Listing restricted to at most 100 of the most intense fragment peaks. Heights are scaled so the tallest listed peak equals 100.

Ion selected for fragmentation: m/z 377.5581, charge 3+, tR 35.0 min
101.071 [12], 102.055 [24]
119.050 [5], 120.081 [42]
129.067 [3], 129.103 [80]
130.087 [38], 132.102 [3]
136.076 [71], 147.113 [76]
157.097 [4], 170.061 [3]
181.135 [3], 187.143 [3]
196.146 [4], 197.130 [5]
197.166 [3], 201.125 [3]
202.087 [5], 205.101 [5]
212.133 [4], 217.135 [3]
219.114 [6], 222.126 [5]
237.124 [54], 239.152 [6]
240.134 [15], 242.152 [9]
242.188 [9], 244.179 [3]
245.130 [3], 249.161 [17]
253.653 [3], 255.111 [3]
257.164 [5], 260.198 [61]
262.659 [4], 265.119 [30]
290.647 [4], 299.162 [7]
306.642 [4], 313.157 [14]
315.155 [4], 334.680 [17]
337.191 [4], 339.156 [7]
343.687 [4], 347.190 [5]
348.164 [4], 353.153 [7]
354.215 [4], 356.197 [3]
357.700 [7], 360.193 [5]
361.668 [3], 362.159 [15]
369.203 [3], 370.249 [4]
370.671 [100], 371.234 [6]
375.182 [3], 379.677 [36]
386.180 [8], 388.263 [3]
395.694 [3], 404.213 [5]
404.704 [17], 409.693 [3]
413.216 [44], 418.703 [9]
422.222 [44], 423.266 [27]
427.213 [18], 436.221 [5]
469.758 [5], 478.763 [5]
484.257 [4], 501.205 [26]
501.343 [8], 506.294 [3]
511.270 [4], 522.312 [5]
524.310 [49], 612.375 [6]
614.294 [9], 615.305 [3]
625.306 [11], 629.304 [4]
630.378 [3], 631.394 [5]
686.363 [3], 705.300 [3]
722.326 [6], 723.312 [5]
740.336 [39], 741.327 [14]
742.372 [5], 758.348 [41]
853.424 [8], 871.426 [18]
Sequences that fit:
1. KQPFELQIK	high, 99%
Mods: none; Monoisotopic mass: 1129.6495 Da; Matched intensity: 30%; Backbone bonds with an ion: 7 of 8; Protein match: Asparagine--tRNA ligase, mitochondrial (SLM5, P25345); Residues: 101-109; Species: Saccharomyces cerevisiae; Observed mass: 1129.652 Da; Residues whose order the peaks leave open: K1-Q2
Peak annotations:
129.103 y1-H2O
147.113 y1
260.198 y2
120.081 Imm-F
130.087 y1-NH3
102.055 Imm-E
240.134 b2-NH3
101.071 Imm-Q
242.188 y2-H2O
501.343 y4
239.152 b2-H2O
612.375 y5-H2O
371.234 y3-NH3
257.164 b2
370.249 y3-H2O
337.191 b3-NH3
354.215 b3
484.257 b4-NH3
388.263 y3
630.378 y5

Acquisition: Sample source (organism): Saccharomyces cerevisiae. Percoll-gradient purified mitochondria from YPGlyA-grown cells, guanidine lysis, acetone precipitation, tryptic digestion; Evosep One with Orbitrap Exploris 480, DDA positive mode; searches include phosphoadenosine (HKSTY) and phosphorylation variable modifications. Conditions of this sample: material: mitochondria; genotype: wild type; method: Orbitrap Exploris 480, DDA positive mode. Digestion enzyme: trypsin. Fragmentation used: HCD.